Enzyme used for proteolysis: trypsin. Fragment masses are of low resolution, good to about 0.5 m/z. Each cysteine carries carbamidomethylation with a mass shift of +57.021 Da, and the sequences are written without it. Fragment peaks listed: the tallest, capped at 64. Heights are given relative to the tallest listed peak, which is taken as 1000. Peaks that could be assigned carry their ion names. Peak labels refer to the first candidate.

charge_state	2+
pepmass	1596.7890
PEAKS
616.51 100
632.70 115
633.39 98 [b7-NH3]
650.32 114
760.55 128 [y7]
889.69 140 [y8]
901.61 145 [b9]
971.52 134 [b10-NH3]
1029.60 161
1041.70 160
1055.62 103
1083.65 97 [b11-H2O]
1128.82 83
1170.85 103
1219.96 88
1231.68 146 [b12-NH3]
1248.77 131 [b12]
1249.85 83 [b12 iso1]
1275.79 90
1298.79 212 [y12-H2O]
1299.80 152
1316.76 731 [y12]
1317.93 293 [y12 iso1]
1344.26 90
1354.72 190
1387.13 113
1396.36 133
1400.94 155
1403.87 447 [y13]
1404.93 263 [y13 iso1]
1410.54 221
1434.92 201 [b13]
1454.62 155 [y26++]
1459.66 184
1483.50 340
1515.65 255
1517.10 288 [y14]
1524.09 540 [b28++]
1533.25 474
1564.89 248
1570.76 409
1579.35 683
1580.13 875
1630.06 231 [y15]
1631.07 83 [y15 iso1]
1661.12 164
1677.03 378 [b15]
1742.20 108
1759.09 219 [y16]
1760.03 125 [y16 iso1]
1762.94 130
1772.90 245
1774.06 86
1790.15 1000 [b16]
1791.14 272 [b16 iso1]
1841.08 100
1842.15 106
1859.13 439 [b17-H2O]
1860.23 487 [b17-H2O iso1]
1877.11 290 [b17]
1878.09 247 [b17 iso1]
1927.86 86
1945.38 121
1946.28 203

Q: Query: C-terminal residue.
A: K, that is, lysine.

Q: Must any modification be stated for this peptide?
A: None.

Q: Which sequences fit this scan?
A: NNGGGHLNHSLFWELLSPNSEEKGTVVEK (prob. 0.99)

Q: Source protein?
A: Superoxide dismutase [Mn/Fe] 1 (sodA, P0A0J1), residues 73 to 101.

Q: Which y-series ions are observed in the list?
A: y7, y8, y12, y13, y14, y15, y16 and y26.

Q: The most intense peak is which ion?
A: Ion: b16. m/z: 1790.15. Corresponds to the first 16 residues (NNGGGHLNHSLFWELL), charge 1+.

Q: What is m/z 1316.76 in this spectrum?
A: m/z 1316.76 is assigned as y12, that is, the last 12 residues (PNSEEKGTVVEK), charge 1+.